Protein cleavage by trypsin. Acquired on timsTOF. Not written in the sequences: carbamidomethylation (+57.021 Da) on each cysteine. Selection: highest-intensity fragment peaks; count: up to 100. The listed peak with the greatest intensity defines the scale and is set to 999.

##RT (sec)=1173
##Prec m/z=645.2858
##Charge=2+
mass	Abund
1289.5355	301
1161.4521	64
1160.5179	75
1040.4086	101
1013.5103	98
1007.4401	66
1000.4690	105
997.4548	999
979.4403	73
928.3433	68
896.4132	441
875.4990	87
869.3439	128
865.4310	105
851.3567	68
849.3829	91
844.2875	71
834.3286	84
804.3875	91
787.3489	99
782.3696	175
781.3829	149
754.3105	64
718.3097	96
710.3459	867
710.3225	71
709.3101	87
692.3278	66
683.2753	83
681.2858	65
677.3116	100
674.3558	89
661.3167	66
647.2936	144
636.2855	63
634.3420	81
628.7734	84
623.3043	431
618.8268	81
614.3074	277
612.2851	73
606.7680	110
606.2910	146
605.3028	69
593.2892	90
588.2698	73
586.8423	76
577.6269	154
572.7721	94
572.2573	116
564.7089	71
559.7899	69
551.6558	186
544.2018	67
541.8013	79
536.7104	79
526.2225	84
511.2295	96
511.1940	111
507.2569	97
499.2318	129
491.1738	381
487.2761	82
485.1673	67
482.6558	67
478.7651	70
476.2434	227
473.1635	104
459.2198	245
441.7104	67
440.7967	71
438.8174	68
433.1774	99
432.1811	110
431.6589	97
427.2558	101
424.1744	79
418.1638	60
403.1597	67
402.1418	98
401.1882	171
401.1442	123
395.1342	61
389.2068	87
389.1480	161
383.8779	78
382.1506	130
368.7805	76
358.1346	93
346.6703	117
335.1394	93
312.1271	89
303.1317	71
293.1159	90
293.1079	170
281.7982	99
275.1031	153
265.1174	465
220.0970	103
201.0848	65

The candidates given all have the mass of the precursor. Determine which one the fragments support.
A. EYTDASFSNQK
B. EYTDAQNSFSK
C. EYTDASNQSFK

A fits best. Matched b and y ions by option: 10 for A, 7 for B and 8 for C.

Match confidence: secure
Ion assignments: y3 (389.21); y4 (476.24); y5 (623.30); y6 (710.35); y7 (781.38); y8 (896.41); y9 (997.45); y9^2 (499.23); y10 (1160.52); b2 (293.12); y4-NH3 (459.22); y5-H2O (605.30); y5-NH3 (606.29); y6-H2O (692.33); y6-H2O^2 (346.67); y9-H2O (979.44); y10-NH3^2 (572.26); b2-H2O (275.10); b4-H2O (491.17); a2 (265.12); precursor-H2O^2 (636.29)